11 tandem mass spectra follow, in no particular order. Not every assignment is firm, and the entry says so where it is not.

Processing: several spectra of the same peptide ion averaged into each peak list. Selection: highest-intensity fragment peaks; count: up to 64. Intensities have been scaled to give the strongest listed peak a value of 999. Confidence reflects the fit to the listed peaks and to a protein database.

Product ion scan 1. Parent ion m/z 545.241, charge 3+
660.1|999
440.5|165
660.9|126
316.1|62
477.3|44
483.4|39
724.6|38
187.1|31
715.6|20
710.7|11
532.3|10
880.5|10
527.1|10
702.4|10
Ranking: {"DAEPEPDPESTHGPR": "60%"}
Peak labels:
| m/z | ion |
|---|---|
| 187.1 | b2 |
| 316.1 | b3 |
| 440.5 | y12 3+ or y8 2+ |
| 477.3 | y13-H2O 3+ |
| 483.4 | y13 3+ |
| 660.1 | y12 2+ |
| 724.6 | y13 2+ |
| 880.5 | y8 |

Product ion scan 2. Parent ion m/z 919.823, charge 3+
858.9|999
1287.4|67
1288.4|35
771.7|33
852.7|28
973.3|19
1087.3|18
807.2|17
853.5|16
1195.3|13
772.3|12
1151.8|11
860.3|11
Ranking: {"ALPSSEDLANFAPDLDKIAESLSLLK": "90%"}
Protein's organism: Rattus norvegicus
Peak labels:
| m/z | ion |
|---|---|
| 858.9 | y24 3+ |
| 1287.4 | y24 2+ |

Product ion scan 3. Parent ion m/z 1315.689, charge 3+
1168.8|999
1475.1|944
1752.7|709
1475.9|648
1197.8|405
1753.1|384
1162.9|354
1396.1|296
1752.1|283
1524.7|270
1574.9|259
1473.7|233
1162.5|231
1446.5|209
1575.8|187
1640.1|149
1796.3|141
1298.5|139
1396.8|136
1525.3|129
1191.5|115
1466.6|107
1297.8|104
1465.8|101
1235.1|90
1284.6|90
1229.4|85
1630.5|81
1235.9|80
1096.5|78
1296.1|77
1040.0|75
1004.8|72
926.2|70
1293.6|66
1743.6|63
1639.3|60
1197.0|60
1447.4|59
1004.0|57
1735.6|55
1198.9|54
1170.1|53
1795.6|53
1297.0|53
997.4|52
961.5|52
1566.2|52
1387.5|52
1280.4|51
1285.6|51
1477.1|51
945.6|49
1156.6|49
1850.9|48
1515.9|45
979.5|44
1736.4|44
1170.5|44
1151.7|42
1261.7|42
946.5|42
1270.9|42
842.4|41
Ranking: {"ELLSPQETVGTFPELILAGVDTTSNTLTWALYHLSK": "90%"}
Protein's organism: Rattus norvegicus
Peak labels:
| m/z | ion |
|---|---|
| 979.5 | b9-H2O |
| 997.4 | b9 |
| 1004.0 | y18 2+ |
| 1191.5 | y33-H2O 3+ |
| 1235.1 | y34 3+ |
| 1284.6 | b12-H2O |
| 1298.5 | b25-H2O 2+ |
| 1396.1 | y25 2+ |
| 1446.5 | y26 2+ |
| 1465.8 | y27-H2O 2+ |
| 1475.1 | y27 2+ |
| 1524.7 | y28 2+ |
| 1574.9 | y29 2+ |
| 1630.5 | y30-H2O 2+ |
| 1639.3 | y30 2+ |
| 1752.1 | y32 2+ |
| 1795.6 | y33 2+ |

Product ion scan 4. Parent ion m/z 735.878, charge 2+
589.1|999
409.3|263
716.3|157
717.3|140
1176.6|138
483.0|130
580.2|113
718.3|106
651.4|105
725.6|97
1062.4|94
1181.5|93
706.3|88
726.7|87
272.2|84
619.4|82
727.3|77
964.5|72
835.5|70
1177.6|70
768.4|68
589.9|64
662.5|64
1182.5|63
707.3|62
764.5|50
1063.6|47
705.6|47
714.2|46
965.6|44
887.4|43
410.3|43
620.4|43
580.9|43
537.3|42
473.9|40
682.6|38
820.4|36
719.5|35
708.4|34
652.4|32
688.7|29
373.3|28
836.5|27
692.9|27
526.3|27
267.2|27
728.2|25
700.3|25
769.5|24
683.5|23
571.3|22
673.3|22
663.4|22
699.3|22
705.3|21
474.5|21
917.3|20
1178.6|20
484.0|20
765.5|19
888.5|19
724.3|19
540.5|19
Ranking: {"FFPDEAINKHPR": "99%"}
Protein's organism: Rattus norvegicus
Peak labels:
| m/z | ion |
|---|---|
| 267.2 | a2 |
| 272.2 | y2 |
| 409.3 | y3 |
| 410.3 | y3 iso1 |
| 483.0 | y8 2+ |
| 537.3 | y4 |
| 589.1 | y10 2+ |
| 651.4 | y5 |
| 652.4 | y5 iso1 |
| 707.3 | b6 |
| 708.4 | b6 iso1 |
| 764.5 | y6 |
| 765.5 | y6 iso1 |
| 820.4 | b7 |
| 835.5 | y7 |
| 836.5 | y7 iso1 |
| 964.5 | y8 |
| 965.6 | y8 iso1 |
| 1062.4 | b9 |
| 1063.6 | b9 iso1 |
| 1176.6 | y10 |
| 1177.6 | y10 iso1 |
| 1181.5 | b10-H2O |

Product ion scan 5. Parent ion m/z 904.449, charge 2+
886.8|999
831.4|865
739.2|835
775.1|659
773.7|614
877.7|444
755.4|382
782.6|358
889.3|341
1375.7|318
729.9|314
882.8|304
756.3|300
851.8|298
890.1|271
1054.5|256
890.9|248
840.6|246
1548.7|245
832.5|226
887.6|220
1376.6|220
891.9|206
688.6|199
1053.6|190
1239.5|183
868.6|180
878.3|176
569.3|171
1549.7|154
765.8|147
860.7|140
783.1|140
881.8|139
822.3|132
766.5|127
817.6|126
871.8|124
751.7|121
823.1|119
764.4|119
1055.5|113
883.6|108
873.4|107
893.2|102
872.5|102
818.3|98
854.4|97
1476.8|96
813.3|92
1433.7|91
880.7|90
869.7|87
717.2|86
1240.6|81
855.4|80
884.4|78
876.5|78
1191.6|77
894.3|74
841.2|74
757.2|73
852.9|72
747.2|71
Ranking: {"FPSTPSHWLWGHDLK": "99%"}
Protein's organism: Rattus norvegicus
Peak labels:
| m/z | ion |
|---|---|
| 569.3 | y5 |
| 688.6 | y11 2+ |
| 739.2 | y12 2+ |
| 755.4 | y6 |
| 775.1 | b13 2+ |
| 782.6 | y13 2+ |
| 831.4 | y14 2+ or b14 2+ |
| 868.6 | y7 |
| 869.7 | y7 iso1 |
| 1053.6 | b9 |
| 1054.5 | y8 |
| 1055.5 | y8 iso1 |
| 1191.6 | y9 |
| 1239.5 | b10 |
| 1240.6 | b10 iso1 |
| 1375.7 | y11 |
| 1376.6 | y11 iso1 |
| 1433.7 | b12 |
| 1476.8 | y12 |
| 1548.7 | b13 |
| 1549.7 | b13 iso1 |

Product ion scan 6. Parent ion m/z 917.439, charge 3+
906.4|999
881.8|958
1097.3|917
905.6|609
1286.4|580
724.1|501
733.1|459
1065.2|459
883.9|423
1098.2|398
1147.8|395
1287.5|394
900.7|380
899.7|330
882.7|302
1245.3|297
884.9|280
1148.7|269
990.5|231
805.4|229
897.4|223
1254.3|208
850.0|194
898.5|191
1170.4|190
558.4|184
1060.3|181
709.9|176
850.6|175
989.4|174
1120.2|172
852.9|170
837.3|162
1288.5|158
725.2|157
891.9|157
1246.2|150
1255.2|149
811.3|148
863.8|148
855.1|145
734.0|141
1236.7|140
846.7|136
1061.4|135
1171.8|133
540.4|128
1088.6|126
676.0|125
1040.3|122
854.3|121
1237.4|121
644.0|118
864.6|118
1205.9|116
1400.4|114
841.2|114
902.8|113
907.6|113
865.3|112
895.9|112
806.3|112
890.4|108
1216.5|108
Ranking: {"ATFHTPFIHLGQNPEAC(cam)SSYTFPK": "90%"}
Peak labels:
| m/z | ion |
|---|---|
| 558.4 | b5 |
| 644.0 | y11 2+ |
| 676.0 | b12 2+ |
| 724.1 | b13-H2O 2+ |
| 733.1 | b13 2+ |
| 811.3 | y21 3+ or y7-H2O |
| 850.0 | y15 2+ |
| 881.8 | b16 2+ |
| 897.4 | b8-H2O |
| 989.4 | y8 |
| 1060.3 | y9 |
| 1061.4 | y9 iso1 |
| 1097.3 | y19 2+ |
| 1147.8 | y20 2+ |
| 1216.5 | y21 2+ |
| 1245.3 | b22-H2O 2+ |
| 1254.3 | b22 2+ |
| 1286.4 | y11 |
| 1287.5 | y11 iso1 |

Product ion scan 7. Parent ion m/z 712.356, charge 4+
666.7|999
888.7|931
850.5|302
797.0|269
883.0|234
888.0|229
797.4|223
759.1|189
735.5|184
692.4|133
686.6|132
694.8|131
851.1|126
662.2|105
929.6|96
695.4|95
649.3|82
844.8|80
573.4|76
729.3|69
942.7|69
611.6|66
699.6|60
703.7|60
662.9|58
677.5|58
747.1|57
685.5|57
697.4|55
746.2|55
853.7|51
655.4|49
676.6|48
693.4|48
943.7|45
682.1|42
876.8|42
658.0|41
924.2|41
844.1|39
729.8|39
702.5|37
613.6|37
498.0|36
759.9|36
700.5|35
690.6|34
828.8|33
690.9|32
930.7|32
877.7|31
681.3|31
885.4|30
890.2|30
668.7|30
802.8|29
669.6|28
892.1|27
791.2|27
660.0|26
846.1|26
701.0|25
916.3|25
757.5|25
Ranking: {"ALNC(cam)NAEELDLLHQGALVQGHVTMGR": "99%"}
Peak labels:
| m/z | ion |
|---|---|
| 649.3 | y18 3+ |
| 692.4 | y19 3+ |
| 759.1 | y21 3+ |
| 797.0 | y22 3+ |

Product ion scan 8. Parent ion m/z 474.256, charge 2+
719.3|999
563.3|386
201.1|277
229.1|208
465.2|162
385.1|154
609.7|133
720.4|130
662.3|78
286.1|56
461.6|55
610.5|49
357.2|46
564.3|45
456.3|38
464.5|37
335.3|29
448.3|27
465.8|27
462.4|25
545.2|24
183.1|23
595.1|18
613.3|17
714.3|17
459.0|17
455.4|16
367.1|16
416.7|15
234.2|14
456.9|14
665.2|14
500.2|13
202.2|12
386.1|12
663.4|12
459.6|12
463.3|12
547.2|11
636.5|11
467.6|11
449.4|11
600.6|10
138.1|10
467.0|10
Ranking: {"DLGVDLTSK": "99%"}
Protein's organism: Rattus norvegicus
Peak labels:
| m/z | ion |
|---|---|
| 201.1 | a2 |
| 229.1 | b2 |
| 286.1 | b3 |
| 335.3 | y3 |
| 357.2 | a4 |
| 385.1 | b4 |
| 386.1 | b4 iso1 |
| 448.3 | y4 |
| 449.4 | y4 iso1 |
| 465.2 | precursor-H2O 2+ |
| 545.2 | y5-H2O |
| 563.3 | y5 |
| 564.3 | y5 iso1 |
| 662.3 | y6 |
| 663.4 | y6 iso1 |
| 719.3 | y7 |
| 720.4 | y7 iso1 |

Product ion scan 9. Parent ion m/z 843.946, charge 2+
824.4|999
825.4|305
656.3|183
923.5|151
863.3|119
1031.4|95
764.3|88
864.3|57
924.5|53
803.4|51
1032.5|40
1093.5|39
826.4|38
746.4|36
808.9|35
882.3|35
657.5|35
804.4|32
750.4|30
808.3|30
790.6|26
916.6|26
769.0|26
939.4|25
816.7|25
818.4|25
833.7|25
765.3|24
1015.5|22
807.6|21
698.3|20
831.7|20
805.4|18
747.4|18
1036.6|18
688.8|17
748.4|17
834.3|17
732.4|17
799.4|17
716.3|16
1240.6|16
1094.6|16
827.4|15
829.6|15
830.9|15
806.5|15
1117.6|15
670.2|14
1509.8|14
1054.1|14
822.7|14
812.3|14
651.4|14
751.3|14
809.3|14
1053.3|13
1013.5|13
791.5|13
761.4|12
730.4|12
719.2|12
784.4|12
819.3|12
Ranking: {"FALDFGLVPAPPEGTR": "90%"}
Peak labels:
| m/z | ion |
|---|---|
| 656.3 | y6 |
| 746.4 | b7-H2O |
| 747.4 | b7-H2O iso1 |
| 764.3 | b7 |
| 765.3 | b7 iso1 |
| 824.4 | y8 |
| 825.4 | y8 iso1 |
| 863.3 | b8 |
| 864.3 | b8 iso1 |
| 923.5 | y9 |
| 924.5 | y9 iso1 |
| 1031.4 | b10 |
| 1032.5 | b10 iso1 |
| 1093.5 | y11 |
| 1094.6 | y11 iso1 |

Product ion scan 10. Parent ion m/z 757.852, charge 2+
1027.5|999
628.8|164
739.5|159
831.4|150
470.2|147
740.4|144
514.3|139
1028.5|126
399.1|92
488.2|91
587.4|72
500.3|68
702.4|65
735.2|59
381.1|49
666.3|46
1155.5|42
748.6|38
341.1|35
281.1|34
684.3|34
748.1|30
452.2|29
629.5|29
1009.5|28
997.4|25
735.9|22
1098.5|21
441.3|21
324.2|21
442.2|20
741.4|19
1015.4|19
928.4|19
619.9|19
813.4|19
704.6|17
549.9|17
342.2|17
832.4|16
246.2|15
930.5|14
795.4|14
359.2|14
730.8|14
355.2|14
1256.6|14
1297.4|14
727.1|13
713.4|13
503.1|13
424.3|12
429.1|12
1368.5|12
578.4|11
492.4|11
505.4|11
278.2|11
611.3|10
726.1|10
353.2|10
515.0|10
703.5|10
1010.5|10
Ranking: {"EETGAPVEDSPGQAK": "99%"}
Protein's organism: Rattus norvegicus
Peak labels:
| m/z | ion |
|---|---|
| 399.1 | b4-H2O |
| 470.2 | b5-H2O |
| 488.2 | b5 |
| 500.3 | y5 |
| 514.3 | y10 2+ |
| 587.4 | y6 |
| 628.8 | y13 2+ |
| 666.3 | b7-H2O |
| 702.4 | y7 |
| 703.5 | y7 iso1 |
| 831.4 | y8 |
| 832.4 | y8 iso1 |
| 928.4 | b9 |
| 997.4 | b10-H2O |
| 1009.5 | y10-H2O |
| 1015.4 | b10 |
| 1027.5 | y10 |
| 1028.5 | y10 iso1 |
| 1098.5 | y11 |
| 1155.5 | y12 |

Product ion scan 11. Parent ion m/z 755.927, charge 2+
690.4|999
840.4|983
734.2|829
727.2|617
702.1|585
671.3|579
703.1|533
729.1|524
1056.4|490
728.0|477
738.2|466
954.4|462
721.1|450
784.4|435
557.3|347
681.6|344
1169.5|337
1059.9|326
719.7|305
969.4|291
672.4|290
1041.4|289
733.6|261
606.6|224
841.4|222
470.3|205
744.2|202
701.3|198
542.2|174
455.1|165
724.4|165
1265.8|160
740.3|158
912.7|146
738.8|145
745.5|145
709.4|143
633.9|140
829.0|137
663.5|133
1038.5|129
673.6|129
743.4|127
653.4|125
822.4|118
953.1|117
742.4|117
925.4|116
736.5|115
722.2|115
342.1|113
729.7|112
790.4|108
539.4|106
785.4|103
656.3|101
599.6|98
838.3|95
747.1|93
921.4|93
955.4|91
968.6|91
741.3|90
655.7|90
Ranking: {"EVILSGGAINSPQLL": "99%"}
Protein's organism: Rattus norvegicus
Peak labels:
| m/z | ion |
|---|---|
| 342.1 | b3 |
| 455.1 | b4 |
| 470.3 | y4 |
| 542.2 | b5 |
| 557.3 | y5 |
| 656.3 | b7 |
| 671.3 | y6 |
| 672.4 | y6 iso1 |
| 727.2 | b8 |
| 747.1 | precursor-H2O 2+ |
| 784.4 | y7 |
| 785.4 | y7 iso1 |
| 822.4 | b9-H2O |
| 838.3 | y8-NH3 |
| 840.4 | b9 |
| 841.4 | b9 iso1 |
| 954.4 | b10 |
| 955.4 | b10 iso1 |
| 969.4 | y10 |
| 1041.4 | b11 |
| 1056.4 | y11 |
| 1169.5 | y12 |

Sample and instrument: Taxonomy: Rattus norvegicus. Fragmentation | CID. Fragment masses are of low resolution, good to about 0.5 m/z.